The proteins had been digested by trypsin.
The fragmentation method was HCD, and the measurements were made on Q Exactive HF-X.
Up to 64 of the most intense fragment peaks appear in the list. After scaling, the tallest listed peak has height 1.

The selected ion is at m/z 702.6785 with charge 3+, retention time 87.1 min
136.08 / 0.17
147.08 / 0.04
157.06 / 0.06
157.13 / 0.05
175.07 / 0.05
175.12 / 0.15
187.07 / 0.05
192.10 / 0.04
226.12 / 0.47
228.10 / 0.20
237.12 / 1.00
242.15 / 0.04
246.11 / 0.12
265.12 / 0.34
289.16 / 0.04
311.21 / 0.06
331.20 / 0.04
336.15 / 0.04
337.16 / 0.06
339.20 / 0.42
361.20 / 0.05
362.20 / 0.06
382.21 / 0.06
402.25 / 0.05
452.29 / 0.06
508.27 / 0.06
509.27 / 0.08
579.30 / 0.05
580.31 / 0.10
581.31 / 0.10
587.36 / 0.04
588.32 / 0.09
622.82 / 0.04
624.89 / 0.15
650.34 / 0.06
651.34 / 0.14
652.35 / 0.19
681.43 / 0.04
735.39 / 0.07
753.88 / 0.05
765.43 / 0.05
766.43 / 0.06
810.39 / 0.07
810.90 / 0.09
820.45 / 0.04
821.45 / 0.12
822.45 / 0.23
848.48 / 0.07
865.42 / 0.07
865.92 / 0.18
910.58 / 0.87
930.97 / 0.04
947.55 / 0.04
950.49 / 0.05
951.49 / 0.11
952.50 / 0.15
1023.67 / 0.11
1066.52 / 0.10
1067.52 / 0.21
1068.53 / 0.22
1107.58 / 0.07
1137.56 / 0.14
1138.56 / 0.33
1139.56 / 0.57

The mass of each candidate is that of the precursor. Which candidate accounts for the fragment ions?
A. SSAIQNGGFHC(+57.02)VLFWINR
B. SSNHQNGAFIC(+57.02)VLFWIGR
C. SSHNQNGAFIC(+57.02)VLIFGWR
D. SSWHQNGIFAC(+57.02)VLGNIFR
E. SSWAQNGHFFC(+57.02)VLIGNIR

Answer A: SSAIQNGGFHC(+57.02)VLFWINR. Compare the matched b and y ions: 13 for A, 2 for B, 3 for C, 2 for D and 3 for E.

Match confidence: 90%
Fragment assignments: 175.12 y1, 289.16 y2, 402.25 y3, 588.32 y4, 735.39 y5, 848.48 y6, 947.55 y7, 1107.58 y8, 622.82 y9(2+), 810.39 y13(2+), 930.97 y15(2+), 175.07 b2, 246.11 b3, 865.92 y14-NH3(2+), 157.06 b2-H2O, 228.10 b3-H2O, 147.08 a2, 810.90 y13(2+) M+1